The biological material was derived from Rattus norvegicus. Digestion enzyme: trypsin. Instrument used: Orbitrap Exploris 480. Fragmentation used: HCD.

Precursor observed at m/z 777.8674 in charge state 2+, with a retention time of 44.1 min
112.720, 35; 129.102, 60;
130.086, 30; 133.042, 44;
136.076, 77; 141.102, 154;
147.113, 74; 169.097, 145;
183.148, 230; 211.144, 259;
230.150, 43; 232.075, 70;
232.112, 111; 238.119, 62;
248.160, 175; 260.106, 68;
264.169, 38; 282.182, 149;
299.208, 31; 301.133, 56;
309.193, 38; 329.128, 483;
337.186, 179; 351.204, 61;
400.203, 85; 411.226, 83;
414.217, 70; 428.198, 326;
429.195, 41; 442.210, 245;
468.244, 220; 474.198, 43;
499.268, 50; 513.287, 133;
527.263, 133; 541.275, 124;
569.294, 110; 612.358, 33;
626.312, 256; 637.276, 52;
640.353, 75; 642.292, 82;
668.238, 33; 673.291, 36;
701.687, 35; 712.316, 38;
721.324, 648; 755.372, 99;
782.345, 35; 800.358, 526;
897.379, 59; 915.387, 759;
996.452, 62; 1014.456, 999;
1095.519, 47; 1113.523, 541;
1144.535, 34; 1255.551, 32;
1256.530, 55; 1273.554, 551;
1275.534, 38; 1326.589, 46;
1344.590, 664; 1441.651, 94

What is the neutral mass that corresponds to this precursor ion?
From (m/z − 1.00728) × 2 we get 1553.720 Da.

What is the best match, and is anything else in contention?
#1 LPAC[Carbamidomethyl]VVDC[Propionamide]GTGYTK [90%]

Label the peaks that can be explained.
y1-H2O 129.102
y1-NH3 130.086
imm. C(cam) 133.042
imm. Y 136.076
internal PA-CO 141.102
y1 147.113
internal PA 169.097
a2 183.148
b2 211.144
y2-H2O 230.150
internal AC[Carbamidomethyl] 232.075
internal C[Carbamidomethyl]V-CO 232.112
y2 248.160
internal C[Carbamidomethyl]V 260.106
b3-H2O 264.169
b3 282.182
internal PAC[Carbamidomethyl] 329.128
y3 411.226
a4 414.217
internal PAC[Carbamidomethyl]V 428.198
b4 442.210
y4 468.244
internal C[Carbamidomethyl]VVD 474.198
a5 513.287
internal PAC[Carbamidomethyl]VV 527.263
b5 541.275
y5 569.294
a6 612.358
y6 626.312
y11^2 637.276
b6 640.353
internal PAC[Carbamidomethyl]VVD 642.292
y13-H2O^2 712.316
y13^2 721.324
b7 755.372
y7-H2O 782.345
y7 800.358
y8-H2O 897.379
y8 915.387
y9-H2O 996.452
y9 1014.456
y10-H2O 1095.519
y10 1113.523
y11-H2O 1255.551
y11-NH3 1256.530
y11 1273.554
y12-H2O 1326.589
y12 1344.590
y13 1441.651

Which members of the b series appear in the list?
b2, b3, b4, b5, b6 and b7.

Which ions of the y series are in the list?
y1, y2, y3, y4, y5, y6, y7, y8, y9, y10, y11, y12 and y13.

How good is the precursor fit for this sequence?
The computed m/z is 777.8682; the error is therefore -1.0 ppm.